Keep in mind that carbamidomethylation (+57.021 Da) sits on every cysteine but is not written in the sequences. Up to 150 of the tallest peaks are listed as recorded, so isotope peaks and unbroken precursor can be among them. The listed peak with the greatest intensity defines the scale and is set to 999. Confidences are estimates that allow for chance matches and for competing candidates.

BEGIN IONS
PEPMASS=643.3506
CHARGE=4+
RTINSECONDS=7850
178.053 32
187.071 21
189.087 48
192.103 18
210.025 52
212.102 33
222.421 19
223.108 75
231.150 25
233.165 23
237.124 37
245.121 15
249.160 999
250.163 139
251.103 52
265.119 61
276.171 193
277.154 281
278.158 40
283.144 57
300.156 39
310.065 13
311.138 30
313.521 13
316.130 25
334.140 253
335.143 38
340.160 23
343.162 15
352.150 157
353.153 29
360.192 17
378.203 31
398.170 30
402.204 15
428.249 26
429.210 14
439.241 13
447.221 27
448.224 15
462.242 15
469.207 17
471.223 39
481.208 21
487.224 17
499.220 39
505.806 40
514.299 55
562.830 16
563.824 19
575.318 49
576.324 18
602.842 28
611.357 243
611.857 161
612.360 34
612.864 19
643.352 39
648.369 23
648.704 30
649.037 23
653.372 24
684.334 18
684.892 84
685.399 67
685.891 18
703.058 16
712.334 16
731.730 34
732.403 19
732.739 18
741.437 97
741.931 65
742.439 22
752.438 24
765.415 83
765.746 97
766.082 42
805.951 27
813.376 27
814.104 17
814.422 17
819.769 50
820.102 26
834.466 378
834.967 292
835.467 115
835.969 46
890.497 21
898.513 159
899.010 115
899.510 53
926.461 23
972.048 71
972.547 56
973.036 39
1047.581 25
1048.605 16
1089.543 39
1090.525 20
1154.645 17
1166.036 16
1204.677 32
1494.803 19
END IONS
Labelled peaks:
m/z 187.071: GE internal
m/z 189.087: TS internal
m/z 212.102: PN internal
m/z 223.108: SY-28 internal
m/z 237.124: YT-28 internal
m/z 249.160: a2
m/z 250.163: a2 M+1
m/z 251.103: SY internal
m/z 265.119: YT internal
m/z 276.171: FK internal
m/z 277.154: b2
m/z 278.158: b2 M+1
m/z 283.144: YF-28 internal
m/z 300.156: GEL internal
m/z 311.138: YF internal
m/z 334.140: YTS-18 internal
m/z 335.143: YTS-18 internal M+1
m/z 340.160: PNQ internal
m/z 352.150: YTS internal
m/z 353.153: YTS internal M+1
m/z 360.192: b3-18
m/z 378.203: b3
m/z 398.170: SYF internal
m/z 428.249: KGEL internal
m/z 447.221: b4-18
m/z 448.224: b4-18 M+1
m/z 499.220: TSYF internal
m/z 505.806: y8^2
m/z 514.299: y4
m/z 562.830: y9^2
m/z 602.842: y10-17^2
m/z 611.357: y10^2
m/z 611.857: y10^2 M+1
m/z 612.360: y10^2 M+2
m/z 612.864: y10^2 M+3
m/z 643.352: precursor^4
m/z 648.369: y16^3
m/z 648.704: y16^3 M+1
m/z 649.037: y16^3 M+2
m/z 653.372: y5-17
m/z 684.892: y11^2
m/z 685.399: y11^2 M+1
m/z 731.730: y18^3
m/z 741.437: y12^2
m/z 752.438: y6-17
m/z 765.415: y19^3
m/z 765.746: y19^3 M+1
m/z 766.082: y19^3 M+2
m/z 805.951: y13^2
m/z 819.769: y20^3
m/z 820.102: y20^3 M+1
m/z 834.466: y14^2
m/z 834.967: y14^2 M+1
m/z 835.467: y14^2 M+2
m/z 835.969: y14^2 M+3
m/z 898.513: y15^2
m/z 899.010: y15^2 M+1
m/z 899.510: y15^2 M+2
m/z 972.048: y16^2
m/z 972.547: y16^2 M+1
m/z 1204.677: y10-17
Likeliest peptide: LYTSYFKGELFPNQLVRPLER - confident
Calculated mass: 2569.3693 Da; Share of listed intensity explained: 85%; Cleavages seen: 13 of 20; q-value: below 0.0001; From protein: Uncharacterized protein (LtaPh_3026500, A0A640KMQ3); Location: 122-142; Taxon: Leishmania tarentolae; Observed mass: 2569.373 Da

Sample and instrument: Species in the dataset: Leishmania tarentolae and Trypanosoma cruzi cruzi. The enzyme used for digestion was trypsin. Acquired on Q Exactive.